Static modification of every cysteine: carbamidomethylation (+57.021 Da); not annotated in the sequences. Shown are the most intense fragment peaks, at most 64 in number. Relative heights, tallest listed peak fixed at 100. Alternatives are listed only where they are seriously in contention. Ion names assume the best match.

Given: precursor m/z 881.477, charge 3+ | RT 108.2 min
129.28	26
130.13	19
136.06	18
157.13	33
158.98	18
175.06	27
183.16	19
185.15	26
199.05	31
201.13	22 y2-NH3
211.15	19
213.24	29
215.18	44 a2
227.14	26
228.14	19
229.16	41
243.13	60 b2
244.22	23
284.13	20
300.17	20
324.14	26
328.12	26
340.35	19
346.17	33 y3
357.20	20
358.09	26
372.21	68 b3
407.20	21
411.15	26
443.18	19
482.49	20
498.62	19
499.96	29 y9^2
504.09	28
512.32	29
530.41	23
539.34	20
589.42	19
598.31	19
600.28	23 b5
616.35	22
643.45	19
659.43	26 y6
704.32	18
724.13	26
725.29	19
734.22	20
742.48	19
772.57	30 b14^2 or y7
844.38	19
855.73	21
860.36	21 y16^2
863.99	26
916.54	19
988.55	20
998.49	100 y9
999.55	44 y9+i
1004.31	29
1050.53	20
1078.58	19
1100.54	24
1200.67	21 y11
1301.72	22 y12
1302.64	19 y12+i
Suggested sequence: LEEVEPLLTAFVTTTPELALEQAK
Match probability: 90%
Mods: none
Molecular formula: C120H196N26O40
Calculated mass: 2641.4102 Da
Intensity explained: 33%
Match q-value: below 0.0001
Species: Mycolicibacterium smegmatis
Neutral mass: 2641.409 Da

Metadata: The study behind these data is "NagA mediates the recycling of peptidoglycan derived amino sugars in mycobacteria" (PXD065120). Material from Mycolicibacterium smegmatis was analysed. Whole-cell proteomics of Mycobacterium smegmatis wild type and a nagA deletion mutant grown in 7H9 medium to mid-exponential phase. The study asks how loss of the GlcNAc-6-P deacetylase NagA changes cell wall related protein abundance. The sample: material: whole cells; medium: Middlebrook 7H9; time: mid-exponential phase (OD600 0.8); genotype: nagA deletion mutant. Proteolytic enzyme: trypsin. Spectra were acquired on Orbitrap Fusion. The fragment scans are low resolution (about ±0.5 m/z).